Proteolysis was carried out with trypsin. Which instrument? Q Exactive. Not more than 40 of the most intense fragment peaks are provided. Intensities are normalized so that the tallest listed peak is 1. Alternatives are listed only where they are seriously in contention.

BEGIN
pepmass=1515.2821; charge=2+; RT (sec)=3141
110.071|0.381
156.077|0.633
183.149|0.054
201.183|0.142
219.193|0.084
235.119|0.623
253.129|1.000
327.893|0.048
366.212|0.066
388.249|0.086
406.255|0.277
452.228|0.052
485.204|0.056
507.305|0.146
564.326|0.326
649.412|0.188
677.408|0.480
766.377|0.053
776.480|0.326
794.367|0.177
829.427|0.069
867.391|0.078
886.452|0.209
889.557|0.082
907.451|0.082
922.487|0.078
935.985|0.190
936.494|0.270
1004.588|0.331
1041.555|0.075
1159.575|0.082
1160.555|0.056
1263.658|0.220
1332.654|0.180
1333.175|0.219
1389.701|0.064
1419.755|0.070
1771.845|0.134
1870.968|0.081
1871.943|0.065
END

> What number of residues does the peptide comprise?
26 residues in total.

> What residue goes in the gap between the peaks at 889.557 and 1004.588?
For a gap of 115.031, the match is aspartate (D), with residue mass 115.027.

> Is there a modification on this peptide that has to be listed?
Yes. Modification entry: an iTRAQ 8-plex tag on the N-terminus.

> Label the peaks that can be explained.
156.077 = y1 +H, 253.129 = y2 +P, 366.212 = y3 +L, 1159.575 = y10, 406.255 = b1 +[+304.2054]-T, 507.305 = b2 +T, 564.326 = b3 +G, 677.408 = b4 +I, 776.480 = b5 +V, 889.557 = b6 +L, 1004.588 = b7 +D, 1263.658 = b10 +SGD, 1419.755 = b12 +GV, 829.427 = b14 2+ +TH, 886.452 = b15 2+ +N, 1870.968 = b16 +V, 935.985 = b16 2+, 1332.654 = b23 2+, 235.119 = y2-H2O, 649.412 = a4, 110.071 = H immonium, 936.494 = b16 2+ isotope

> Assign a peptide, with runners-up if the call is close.
* [+304.2054]-TTGIVLDSGDGVTHNVPIYEGYALPH	99%

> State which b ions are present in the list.
b1, b2, b3, b4, b5, b6, b7, b10, b12, b14, b15, b16 and b23.

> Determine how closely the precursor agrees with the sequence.
Computed m/z 1515.2797, giving +1.6 ppm error.

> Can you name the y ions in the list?
y1, y2, y3 and y10.